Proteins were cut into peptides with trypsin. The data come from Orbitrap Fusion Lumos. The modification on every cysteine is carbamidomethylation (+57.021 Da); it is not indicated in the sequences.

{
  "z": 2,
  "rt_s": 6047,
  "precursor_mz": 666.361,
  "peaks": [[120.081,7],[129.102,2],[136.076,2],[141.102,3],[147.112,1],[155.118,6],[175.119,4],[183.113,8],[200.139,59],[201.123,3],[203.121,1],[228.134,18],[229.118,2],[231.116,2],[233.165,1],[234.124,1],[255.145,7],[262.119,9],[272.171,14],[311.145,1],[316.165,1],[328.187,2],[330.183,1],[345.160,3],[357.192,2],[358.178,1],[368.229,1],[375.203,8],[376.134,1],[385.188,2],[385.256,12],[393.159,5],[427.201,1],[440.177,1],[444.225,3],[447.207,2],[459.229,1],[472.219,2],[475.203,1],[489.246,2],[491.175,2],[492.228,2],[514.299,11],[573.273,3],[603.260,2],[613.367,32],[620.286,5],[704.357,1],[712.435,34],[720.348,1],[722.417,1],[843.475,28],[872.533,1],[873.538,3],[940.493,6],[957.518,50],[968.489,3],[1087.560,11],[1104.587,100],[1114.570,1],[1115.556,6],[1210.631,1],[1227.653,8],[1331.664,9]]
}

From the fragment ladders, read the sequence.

The 2+ precursor at m/z 666.361 corresponds to a neutral mass of 1330.707 Da.

The y series goes from the C-terminus, and its starting value is water plus a proton (19.018):
y1 175.119: +156.101 = R
y2 272.171: +97.052 = P
y3 385.256: +113.085 = L/I
y4 514.299: +129.043 = E
y5 613.367: +99.068 = V
y6 712.435: +99.068 = V
y7 843.475: +131.040 = M
y8 957.518: +114.043 = N
y9 1104.587: +147.069 = F
Remaining mass between the last y ion and MH+: 227.13 = perhaps A + R, or L/I + N, or Q + V (order unknown)

Start at 1.007 (a proton) and follow the b series from the N-terminus:
b2 228.134: +227.127 = perhaps A + R, or L/I + N, or Q + V (order unknown)
b3 375.203: +147.069 = F
b4 489.246: +114.043 = N
b5 620.286: +131.040 = M

Reading, N- to C-terminus: <gap 227.127>FNMVVELPR (unresolved stretches are given as masses). L stands for leucine or isoleucine, which have the same mass.

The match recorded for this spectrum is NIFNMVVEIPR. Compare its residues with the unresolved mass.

227.127 = NI (calculated 227.127)
Peptide mass: 1330.707 Da (calculated).

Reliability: firm, 99%
Fragment assignments: 175.119 -> y1 | 272.171 -> y2 | 385.256 -> y3 | 514.299 -> y4 | 613.367 -> y5 | 712.435 -> y6 | 843.475 -> y7 | 957.518 -> y8 | 1104.587 -> y9 | 228.134 -> b2 | 375.203 -> b3 | 489.246 -> b4 | 620.286 -> b5 | 255.145 -> y2-NH3 | 368.229 -> y3-NH3 | 940.493 -> y8-NH3 | 1087.560 -> y9-NH3 | 357.192 -> b3-H2O | 358.178 -> b3-NH3 | 472.219 -> b4-NH3 | 603.260 -> b5-NH3 | 200.139 -> a2 | 201.123 -> internal-VE-CO | 203.121 -> internal-MV-CO | 229.118 -> internal-VE | 231.116 -> internal-MV | 234.124 -> internal-FN-CO | 262.119 -> internal-FN | 328.187 -> internal-VVE | 330.183 -> internal-MVV | 345.160 -> internal-NMV | 393.159 -> internal-FNM | 444.225 -> internal-NMVV | 459.229 -> internal-MVVE | 492.228 -> internal-FNMV | 120.081 -> imm F